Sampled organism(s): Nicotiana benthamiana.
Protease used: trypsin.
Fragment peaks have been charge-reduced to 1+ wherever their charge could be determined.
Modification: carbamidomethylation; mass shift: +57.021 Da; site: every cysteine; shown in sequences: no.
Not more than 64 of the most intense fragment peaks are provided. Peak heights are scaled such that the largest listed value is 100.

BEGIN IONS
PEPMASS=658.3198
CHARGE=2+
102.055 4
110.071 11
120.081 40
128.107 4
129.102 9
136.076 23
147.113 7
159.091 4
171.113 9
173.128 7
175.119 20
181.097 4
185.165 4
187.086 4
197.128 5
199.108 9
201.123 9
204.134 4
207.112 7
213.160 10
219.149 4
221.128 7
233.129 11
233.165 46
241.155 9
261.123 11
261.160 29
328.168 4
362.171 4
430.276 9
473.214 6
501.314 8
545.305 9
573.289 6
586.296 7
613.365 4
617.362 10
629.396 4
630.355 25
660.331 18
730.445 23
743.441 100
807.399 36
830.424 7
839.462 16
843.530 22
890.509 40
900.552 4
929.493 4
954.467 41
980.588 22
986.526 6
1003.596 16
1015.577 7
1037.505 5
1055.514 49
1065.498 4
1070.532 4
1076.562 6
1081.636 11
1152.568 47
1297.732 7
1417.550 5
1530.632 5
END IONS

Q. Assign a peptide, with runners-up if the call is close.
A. YPTFFDDIAAR - 0.99

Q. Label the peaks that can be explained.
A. 120.081 -> imm F, 136.076 -> imm Y, 175.119 -> y1, 233.129 -> a2, 261.123 -> b2, 362.171 -> b3, 430.276 -> y4, 545.305 -> y5, 660.331 -> y6, 807.399 -> y7, 954.467 -> y8, 1037.505 -> y9-H2O, 1055.514 -> y9, 1152.568 -> y10

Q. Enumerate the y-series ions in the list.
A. y1, y4, y5, y6, y7, y8, y9 and y10.

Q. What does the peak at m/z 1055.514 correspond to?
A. Peak at m/z 1055.514, assigned y9: the last 9 residues (TFFDDIAAR), charge 1+.